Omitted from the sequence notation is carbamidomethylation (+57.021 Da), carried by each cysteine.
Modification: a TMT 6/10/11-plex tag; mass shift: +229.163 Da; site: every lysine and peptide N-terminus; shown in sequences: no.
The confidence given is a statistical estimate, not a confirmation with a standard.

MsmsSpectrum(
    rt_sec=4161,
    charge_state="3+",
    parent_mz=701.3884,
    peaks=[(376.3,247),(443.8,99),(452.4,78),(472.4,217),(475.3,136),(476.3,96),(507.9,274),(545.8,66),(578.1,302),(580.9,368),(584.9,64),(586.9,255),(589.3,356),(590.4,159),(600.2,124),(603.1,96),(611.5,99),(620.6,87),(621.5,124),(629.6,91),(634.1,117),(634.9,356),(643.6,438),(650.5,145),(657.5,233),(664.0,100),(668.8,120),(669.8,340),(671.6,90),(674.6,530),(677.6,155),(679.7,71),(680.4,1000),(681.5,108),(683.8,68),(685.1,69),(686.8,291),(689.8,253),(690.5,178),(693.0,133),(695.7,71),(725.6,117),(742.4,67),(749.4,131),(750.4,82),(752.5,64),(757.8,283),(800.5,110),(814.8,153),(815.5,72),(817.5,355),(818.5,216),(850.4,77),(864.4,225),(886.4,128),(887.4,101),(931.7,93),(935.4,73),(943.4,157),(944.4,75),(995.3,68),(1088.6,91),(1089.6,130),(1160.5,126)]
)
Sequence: CM[Oxidation]IVHQGTILDNVK, confident, 99%
PTMs: oxidation on M2 | Molecular formula: C85[13C]8H158N22[15N]2O26S2 | Theoretical neutral mass: 2101.1430 Da | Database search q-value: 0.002 | Protein: Transcriptional activator Myb (MYB, P10242) | Organism: Homo sapiens | Neutral mass: 2101.143 Da
Fragment assignments: 376.3 y1 | 443.8 b5++ | 475.3 y2 | 578.1 b8-H2O++ | 586.9 b8++ | 589.3 y3 | 590.4 y3 M+1 | 643.6 b9++ | 650.5 b3 | 677.6 y10++ | 749.4 b4 | 750.4 b4 M+1 | 757.8 b11++ | 800.5 y5-NH3 | 814.8 b12++ | 817.5 y5 | 818.5 y5 M+1 | 864.4 b13++ | 886.4 b5 | 1088.6 y8

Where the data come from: Source species: Homo sapiens. Sample details: run type: fraction series; strain: Jurkat; material: cells; health: T-cell acute lymphoblastic leukemia cell line; time: 4 hours; tmt channels: vehicle (DMSO) x3, ALV1 1 µM, ALV2 1 µM; fraction: 6. The digest was prepared with trypsin. Mass spectrometer Orbitrap Fusion Lumos, fragmentation CID. Low-resolution MS/MS; allow 0.5 m/z on fragment masses.